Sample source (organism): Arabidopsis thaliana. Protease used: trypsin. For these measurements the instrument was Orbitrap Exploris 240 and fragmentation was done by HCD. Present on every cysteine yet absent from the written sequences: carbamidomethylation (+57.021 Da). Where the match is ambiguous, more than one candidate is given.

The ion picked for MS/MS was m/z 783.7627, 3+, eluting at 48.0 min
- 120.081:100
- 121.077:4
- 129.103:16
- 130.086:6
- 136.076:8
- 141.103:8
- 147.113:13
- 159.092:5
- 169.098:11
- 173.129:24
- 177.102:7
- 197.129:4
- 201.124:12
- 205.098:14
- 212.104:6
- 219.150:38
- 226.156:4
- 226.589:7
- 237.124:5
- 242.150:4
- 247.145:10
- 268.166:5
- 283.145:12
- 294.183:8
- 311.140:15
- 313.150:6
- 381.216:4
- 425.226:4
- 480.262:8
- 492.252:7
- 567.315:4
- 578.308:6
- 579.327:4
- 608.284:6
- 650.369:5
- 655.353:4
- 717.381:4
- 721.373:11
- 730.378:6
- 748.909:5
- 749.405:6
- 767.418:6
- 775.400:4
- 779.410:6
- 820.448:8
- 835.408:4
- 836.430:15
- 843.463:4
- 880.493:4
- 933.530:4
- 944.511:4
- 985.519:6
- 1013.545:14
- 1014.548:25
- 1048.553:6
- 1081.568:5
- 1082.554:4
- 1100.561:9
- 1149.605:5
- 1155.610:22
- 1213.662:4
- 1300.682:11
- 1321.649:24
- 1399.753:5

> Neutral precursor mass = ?
In daltons, 2348.266, from (m/z − 1.00728) × 3.

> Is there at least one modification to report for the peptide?
No, none to report.

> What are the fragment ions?
147.113 y_1 +K | 294.183 y_2 +F | 381.216 y_3 +S | 567.315 y_5 +SV | 730.378 y_6 +Y | 843.463 y_7 +L | 944.511 y_8 +T | 1155.610 y_10 +PN | 578.308 y_10++ | 749.405 y_13++ +TQL | 201.124 b_2 +SL | 1081.568 b_10 | 129.103 y_1-H2O | 130.086 y_1-NH3 | 173.129 a_2 | 313.150 internal-PNT | 120.081 immonium F | 136.076 immonium Y

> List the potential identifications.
{"SLNPKPNTTQLPNTLYSVSFK": "99%"}

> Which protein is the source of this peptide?
Uncharacterized protein (At5g62140, A0A654GDA3), residues 37 to 57 (shared; other genes: 2).

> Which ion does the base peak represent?
What appears at m/z 120.081 is immonium F, namely the immonium ion of phenylalanine.

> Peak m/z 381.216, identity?
The ion observed at m/z 381.216 is y_3. It represents the last 3 residues (SFK), charge 1+.